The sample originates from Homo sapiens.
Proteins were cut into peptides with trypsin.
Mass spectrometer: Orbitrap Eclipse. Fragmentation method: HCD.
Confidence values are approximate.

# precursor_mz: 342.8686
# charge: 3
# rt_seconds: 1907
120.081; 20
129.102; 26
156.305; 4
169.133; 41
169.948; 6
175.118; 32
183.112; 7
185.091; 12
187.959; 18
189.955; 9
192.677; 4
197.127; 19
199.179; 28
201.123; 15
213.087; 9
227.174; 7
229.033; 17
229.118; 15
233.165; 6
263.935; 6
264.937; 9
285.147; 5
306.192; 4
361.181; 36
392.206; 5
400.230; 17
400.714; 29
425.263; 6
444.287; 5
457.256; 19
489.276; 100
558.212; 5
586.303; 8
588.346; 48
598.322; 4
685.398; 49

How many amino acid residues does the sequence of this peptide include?
Residue count: 9.

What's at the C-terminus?
Arginine (R)

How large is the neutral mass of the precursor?
Neutral mass = 3 × (m/z − 1.00728) = 1025.584 Da.

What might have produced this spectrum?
{"LLDPVKGER": "99%"}

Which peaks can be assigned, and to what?
175.12 (y1), 361.18 (y3), 489.28 (y4), 588.35 (y5), 685.40 (y6), 400.71 (y7 2+), 457.26 (y8 2+), 227.17 (b2), 392.21 (y7-NH3 2+), 199.18 (a2), 169.13 (int. PV-CO), 185.09 (int. DP-CO), 197.13 (int. PV), 201.12 (int. LD-CO), 213.09 (int. DP), 229.12 (int. LD)